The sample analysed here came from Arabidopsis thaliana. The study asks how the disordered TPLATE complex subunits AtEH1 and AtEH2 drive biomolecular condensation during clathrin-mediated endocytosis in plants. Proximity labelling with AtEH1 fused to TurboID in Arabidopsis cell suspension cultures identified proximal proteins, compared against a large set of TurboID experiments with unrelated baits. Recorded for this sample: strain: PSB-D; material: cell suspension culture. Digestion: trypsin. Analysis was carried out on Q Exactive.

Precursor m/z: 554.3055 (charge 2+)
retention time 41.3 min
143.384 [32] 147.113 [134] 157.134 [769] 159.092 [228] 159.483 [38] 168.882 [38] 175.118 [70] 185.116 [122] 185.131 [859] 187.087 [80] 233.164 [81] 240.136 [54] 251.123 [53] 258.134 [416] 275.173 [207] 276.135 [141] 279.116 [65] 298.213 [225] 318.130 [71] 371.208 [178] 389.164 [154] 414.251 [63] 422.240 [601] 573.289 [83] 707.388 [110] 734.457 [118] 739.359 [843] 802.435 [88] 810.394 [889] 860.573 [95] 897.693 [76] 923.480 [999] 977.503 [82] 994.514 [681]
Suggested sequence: IALAWMFQK
Match probability: 0.99
Modifications: none; Chemical formula: C54H82N12O11S; Calculated mass: 1106.5947 Da; Bonds covered: 7 of 8; Precursor neutral mass: 1106.596 Da; Stretches of unproven order: W5-M6
Explained peaks: 147.113 is y1, 157.134 is a2, 159.092 is Imm-W, 185.131 is b2, 251.123 is internal MF-CO, 275.173 is y2, 276.135 is internal FQ, 279.116 is internal MF, 298.213 is b3, 318.130 is internal WM, 371.208 is internal LAW, 389.164 is internal AWM, 422.240 is y3, 739.359 is y5, 810.394 is y6, 923.480 is y7, 994.514 is y8